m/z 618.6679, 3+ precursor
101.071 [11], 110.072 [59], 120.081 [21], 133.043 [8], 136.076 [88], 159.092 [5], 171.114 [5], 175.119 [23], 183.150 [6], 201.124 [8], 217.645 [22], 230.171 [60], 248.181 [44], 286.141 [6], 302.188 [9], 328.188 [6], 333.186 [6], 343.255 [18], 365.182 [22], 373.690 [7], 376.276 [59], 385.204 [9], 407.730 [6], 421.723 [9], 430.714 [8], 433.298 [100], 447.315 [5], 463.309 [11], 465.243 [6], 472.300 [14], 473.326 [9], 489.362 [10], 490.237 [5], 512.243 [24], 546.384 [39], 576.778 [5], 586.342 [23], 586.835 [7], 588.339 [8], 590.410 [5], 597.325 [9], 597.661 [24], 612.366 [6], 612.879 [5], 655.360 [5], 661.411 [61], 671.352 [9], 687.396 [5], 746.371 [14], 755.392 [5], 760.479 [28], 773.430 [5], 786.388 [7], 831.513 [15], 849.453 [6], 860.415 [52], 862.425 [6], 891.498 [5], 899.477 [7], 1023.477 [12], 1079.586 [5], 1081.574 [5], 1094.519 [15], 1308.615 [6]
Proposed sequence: (+229.16)-LENC(+57.02)NYAVDLGK(+229.16)
Estimated confidence: 99%
Modifications: a TMT 6/10/11-plex tag on the N-terminus, carbamidomethylation on C4 and a TMT 6/10/11-plex tag on K12
Elemental formula: C75[13C]8H134N18[15N]2O25S
Share of listed intensity explained: 57%
Backbone bonds with an ion: 11 of 11
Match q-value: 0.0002
Precursor neutral mass: 1852.982 Da
Order taken from the database: none
Interpreted peaks: {"133.04": "immonium C(cam)", "136.08": "immonium Y", "171.11": "int. AV", "230.17": "tag ion", "286.14": "int. AVD", "328.19": "int. VDL", "343.26": "b1", "376.28": "y1", "433.30": "y2", "472.30": "b2", "546.38": "y3", "586.34": "b3", "661.41": "y4", "746.37": "b4", "760.48": "y5", "831.51": "y6", "860.42": "b5", "1023.48": "b6", "1094.52": "b7", "1308.62": "b9"}

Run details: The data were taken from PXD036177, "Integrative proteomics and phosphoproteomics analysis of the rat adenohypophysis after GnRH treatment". Sample origin: Rattus norvegicus. Sample details: material: adenohypophysis; multiplexed conditions: negative control and GnRH (gonadorelin) treated. Enzyme: trypsin. Instrument = Q Exactive HF; fragmentation = HCD.